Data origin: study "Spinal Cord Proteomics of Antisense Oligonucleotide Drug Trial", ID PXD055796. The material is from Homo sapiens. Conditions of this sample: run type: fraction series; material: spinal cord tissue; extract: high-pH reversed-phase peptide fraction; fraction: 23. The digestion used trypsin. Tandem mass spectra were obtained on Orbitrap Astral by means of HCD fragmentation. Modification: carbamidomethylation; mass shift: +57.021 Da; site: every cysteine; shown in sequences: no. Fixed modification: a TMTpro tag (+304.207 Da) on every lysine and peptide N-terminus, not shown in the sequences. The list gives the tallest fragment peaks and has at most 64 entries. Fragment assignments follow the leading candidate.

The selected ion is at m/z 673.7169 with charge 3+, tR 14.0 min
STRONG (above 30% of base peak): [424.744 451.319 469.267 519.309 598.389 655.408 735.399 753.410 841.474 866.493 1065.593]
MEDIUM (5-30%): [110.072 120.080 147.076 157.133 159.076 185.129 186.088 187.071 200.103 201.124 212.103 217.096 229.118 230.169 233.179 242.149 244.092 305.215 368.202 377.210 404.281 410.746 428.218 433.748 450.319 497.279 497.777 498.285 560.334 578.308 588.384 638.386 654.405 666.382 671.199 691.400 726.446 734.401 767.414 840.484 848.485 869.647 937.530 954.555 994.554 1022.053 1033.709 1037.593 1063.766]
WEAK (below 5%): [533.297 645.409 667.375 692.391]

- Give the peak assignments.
  y1 at 451.319, y2 at 598.389, y3 at 655.408, y4 at 726.446, y5 at 841.474, y6 at 954.555, b1 at 404.281, b2 at 519.309, b3 at 666.382, b4 at 753.410, b5 at 866.493, b6 at 937.530, b7 at 994.554, b8 at 1065.593, y6-NH3++ at 469.267, y8-NH3++ at 533.297, b4-H2O at 735.399, b5-H2O at 848.485, a3 at 638.386, a8 at 1037.593, int(LA-CO) at 157.133, int(N[Deamidated]A-CO) at 159.076, int(LA) at 185.129, int(N[Deamidated]A) at 187.071, int(AGA) at 200.103, int(SL) at 201.124, int(LN[Deamidated]) at 229.118, int(LAG) at 242.149, int(N[Deamidated]AG) at 244.092, immonium F at 120.080, tag ion at 305.215

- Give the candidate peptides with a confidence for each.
  1. VDFSLAGALN[Deamidated]AGFK 0.99

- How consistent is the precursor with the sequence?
  A theoretical m/z of 673.7184 puts the error at -2.2 ppm.